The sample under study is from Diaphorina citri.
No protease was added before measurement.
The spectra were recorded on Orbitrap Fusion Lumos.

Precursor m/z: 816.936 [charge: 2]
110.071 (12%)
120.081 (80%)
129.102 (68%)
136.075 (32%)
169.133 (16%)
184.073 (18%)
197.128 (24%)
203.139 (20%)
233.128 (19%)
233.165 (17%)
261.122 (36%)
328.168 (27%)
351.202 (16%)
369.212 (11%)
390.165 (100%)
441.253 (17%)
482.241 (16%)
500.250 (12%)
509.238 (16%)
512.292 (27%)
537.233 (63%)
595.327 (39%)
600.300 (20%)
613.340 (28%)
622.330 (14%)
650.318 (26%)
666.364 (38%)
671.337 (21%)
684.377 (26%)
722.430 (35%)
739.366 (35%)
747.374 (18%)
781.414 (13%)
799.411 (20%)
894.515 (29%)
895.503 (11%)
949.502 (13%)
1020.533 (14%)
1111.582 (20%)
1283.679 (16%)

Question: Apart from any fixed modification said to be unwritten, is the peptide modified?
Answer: No, none.

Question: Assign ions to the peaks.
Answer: 203.139 y(2) +IA | 739.366 y(6) | 949.502 y(8) +PI | 1020.533 y(9) +A | 369.212 b(4) | 500.250 b(5) +M | 613.340 b(6) +L | 684.377 b(7) +A | 781.414 b(8) +P | 894.515 b(9) +I | 1283.679 b(12) +PYE | 351.202 b(4)-H2O | 482.241 b(5)-H2O | 595.327 b(6)-H2O | 666.364 b(7)-H2O | 169.133 internal-PV-CO | 197.128 internal-PV | 233.128 internal-PY-CO | 261.122 internal-PY | 328.168 internal-PVM | 390.165 internal-PYE | 441.253 internal-PVML | 512.292 internal-PVMLA | 537.233 internal-PYEF | 600.300 internal-PIPYE | 650.318 internal-PYEFI | 747.374 internal-PIPYEF | 120.081 immonium F | 136.075 immonium Y

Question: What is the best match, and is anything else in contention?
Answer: TAPVMLAPIPYEFIA (confident, 99%)

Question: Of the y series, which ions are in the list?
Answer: y2, y6, y8 and y9.